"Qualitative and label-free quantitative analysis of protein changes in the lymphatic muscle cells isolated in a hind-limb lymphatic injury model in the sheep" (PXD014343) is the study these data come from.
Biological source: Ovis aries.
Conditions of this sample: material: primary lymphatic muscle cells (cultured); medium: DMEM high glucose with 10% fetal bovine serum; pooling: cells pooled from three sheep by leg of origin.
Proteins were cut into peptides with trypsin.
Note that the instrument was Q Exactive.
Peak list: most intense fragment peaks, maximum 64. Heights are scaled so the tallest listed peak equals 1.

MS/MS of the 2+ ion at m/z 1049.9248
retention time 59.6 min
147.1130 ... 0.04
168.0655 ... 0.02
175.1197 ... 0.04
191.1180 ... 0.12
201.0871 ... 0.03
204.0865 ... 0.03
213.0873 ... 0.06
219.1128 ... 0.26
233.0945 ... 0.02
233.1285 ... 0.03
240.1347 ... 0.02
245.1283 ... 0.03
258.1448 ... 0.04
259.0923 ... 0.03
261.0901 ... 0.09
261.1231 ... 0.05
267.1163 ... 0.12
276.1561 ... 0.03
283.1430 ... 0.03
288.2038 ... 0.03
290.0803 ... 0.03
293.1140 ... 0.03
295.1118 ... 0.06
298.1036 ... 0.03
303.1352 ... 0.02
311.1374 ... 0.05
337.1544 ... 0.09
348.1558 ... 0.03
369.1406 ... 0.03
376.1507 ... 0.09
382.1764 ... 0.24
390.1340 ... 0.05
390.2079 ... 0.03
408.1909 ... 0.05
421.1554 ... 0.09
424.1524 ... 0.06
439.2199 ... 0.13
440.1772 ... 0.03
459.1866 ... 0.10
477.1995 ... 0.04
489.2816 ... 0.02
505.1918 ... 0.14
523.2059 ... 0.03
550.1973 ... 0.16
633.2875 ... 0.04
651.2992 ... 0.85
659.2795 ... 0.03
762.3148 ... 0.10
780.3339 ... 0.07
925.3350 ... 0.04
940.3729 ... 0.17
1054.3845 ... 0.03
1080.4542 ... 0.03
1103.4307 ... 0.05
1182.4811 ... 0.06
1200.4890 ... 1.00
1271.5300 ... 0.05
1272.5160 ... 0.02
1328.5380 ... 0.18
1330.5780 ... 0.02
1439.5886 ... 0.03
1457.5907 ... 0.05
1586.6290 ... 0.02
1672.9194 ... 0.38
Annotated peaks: 147.1130 -> y1 +K | 276.1561 -> y2 +E | 439.2199 -> y3 +Y | 651.2992 -> y5 +PD | 940.3729 -> y7 +C[Carbamidomethyl]E | 1103.4307 -> y8 +Y | 1200.4890 -> y9 +P | 1271.5300 -> y10 +A | 1328.5380 -> y11 +G | 1457.5907 -> y12 +E | 1586.6290 -> y13 +E | 219.1128 -> b2 +AF | 382.1764 -> b3 +Y | 258.1448 -> y2-H2O | 633.2875 -> y5-H2O | 1182.4811 -> y9-H2O | 1439.5886 -> y12-H2O | 191.1180 -> a2 | 213.0873 -> int. PD | 233.0945 -> int. ME-CO | 233.1285 -> int. PY-CO | 259.0923 -> int. EE | 261.0901 -> int. ME | 261.1231 -> int. PY | 267.1163 -> int. YM-CO | 283.1430 -> int. FY-CO | 290.0803 -> int. C[Carbamidomethyl]E | 293.1140 -> int. YE | 295.1118 -> int. YM | 311.1374 -> int. FY | 376.1507 -> int. PDY | 390.1340 -> int. MEE | 421.1554 -> int. PYC[Carbamidomethyl] | 424.1524 -> int. YME | 505.1918 -> int. EPDY | 550.1973 -> int. PYC[Carbamidomethyl]E
Best match: AFYMEEGAPYC[Carbamidomethyl]EPDYEK (firm)
Formula: C94H127N19O32S2
Intensity explained: 76%
Precursor neutral mass: 2097.835 Da